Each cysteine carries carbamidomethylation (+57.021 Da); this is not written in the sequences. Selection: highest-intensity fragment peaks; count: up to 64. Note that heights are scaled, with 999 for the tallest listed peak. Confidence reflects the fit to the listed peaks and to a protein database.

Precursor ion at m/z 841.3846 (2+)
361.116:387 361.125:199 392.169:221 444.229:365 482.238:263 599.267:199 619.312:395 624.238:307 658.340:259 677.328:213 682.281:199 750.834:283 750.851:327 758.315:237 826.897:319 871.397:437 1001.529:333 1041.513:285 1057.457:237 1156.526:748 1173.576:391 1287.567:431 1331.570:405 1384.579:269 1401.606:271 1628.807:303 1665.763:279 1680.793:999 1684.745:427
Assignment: GILCGGPTDAVDMNVY, probability 90%
Monoisotopic mass: 1680.7487 Da; Error: +3.5 ppm; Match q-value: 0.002; Specificity: one end was not made by the enzyme; Order not fixed by the main ion series: G1-C4, G5-D9, A10-V11, V15-Y16
Fragment ions: 361.116 (int DMN) | 444.229 (b4) | 599.267 (int PTDAVD) | 624.238 (y5-NH3) | 871.397 (b9) | 1041.513 (b11) | 1156.526 (b12) | 1287.567 (b13) | 1384.579 (b14-NH3) | 1401.606 (b14)

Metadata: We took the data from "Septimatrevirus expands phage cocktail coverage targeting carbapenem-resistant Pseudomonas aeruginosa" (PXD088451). The digest was prepared with trypsin. Data acquired on timsTOF HT.